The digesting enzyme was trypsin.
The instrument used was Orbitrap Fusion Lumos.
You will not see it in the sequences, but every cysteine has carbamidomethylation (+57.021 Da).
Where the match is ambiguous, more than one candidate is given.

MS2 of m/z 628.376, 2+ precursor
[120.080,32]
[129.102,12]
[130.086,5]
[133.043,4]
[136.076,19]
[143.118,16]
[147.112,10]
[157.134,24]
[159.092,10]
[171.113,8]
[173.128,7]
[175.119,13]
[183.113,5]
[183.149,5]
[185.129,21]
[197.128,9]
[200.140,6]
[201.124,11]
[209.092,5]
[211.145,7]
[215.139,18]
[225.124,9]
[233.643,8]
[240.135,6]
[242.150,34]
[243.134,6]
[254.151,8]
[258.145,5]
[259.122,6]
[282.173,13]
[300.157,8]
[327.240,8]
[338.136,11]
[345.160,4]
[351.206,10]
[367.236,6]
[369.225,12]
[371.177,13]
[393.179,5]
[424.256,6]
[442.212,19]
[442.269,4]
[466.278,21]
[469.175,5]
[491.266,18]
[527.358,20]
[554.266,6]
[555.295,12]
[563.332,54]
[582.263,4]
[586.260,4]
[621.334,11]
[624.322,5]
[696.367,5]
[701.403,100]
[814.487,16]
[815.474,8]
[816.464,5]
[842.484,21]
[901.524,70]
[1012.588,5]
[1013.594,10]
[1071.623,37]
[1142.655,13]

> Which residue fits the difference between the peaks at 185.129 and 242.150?
Gap 57.021: glycine (G), residue mass 57.021.

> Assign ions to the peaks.
y1 +K at 147.112; y4 +CAL at 491.266; y6 +PL at 701.403; y6++ at 351.206; y7 +L at 814.487; y8 +S at 901.524; y10 +GL at 1071.623; y11 +A at 1142.655; b2 +LA at 185.129; b3 +G at 242.150; b5 +LS at 442.269; y1-H2O at 129.102; y1-NH3 at 130.086; b5-H2O at 424.256; a2 at 157.134; internal GL-CO at 143.118; internal GL at 171.113; internal LS-CO at 173.128; internal LS-H2O at 183.113; internal LP-CO at 183.149; internal LS at 201.124; internal LP at 211.145; internal GLS-H2O at 240.135; internal GLS at 258.145; internal LCA at 345.160; internal PLC at 371.177; internal PLCA at 442.212; internal PLCAL at 555.295; immonium C(cam) at 133.043

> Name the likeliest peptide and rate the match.
LAGLSLPLCALK, probability 99%